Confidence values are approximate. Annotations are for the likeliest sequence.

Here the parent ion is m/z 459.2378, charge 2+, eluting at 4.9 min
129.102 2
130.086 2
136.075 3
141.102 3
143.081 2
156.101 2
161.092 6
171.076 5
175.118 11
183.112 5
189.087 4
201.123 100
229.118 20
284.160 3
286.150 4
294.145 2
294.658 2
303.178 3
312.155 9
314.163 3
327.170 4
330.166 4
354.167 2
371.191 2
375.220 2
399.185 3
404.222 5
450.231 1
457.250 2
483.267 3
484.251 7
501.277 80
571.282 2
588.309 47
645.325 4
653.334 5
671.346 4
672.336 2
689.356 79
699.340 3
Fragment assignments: 161.092 -> TS-CO internal, 171.076 -> TS-H2O internal, 175.118 -> y1, 189.087 -> TS internal, 201.123 -> a2, 229.118 -> b2, 286.150 -> y2-NH3, 294.658 -> y5^2, 303.178 -> y2, 312.155 -> b3-H2O, 330.166 -> b3, 399.185 -> b4-H2O, 404.222 -> y3, 450.231 -> precursor-H2O^2, 483.267 -> y4-H2O, 484.251 -> y4-NH3, 501.277 -> y4, 571.282 -> y5-NH3, 588.309 -> y5, 671.346 -> y6-H2O, 672.336 -> y6-NH3, 689.356 -> y6
Call: DLTSPTQR
Certainty: almost certain
Mass error: -0.4 ppm; Explained intensity: 89%; Bonds covered: 6 of 7; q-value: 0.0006; Precursor neutral mass: 916.461 Da

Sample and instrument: Cell lysate digested and fractionated offline (about 48 fractions); fractions analysed by LC-MS/MS on an Orbitrap Fusion Lumos, processed with MaxQuant. Protein digestion was performed with trypsin. The instrument used was Orbitrap Fusion Lumos.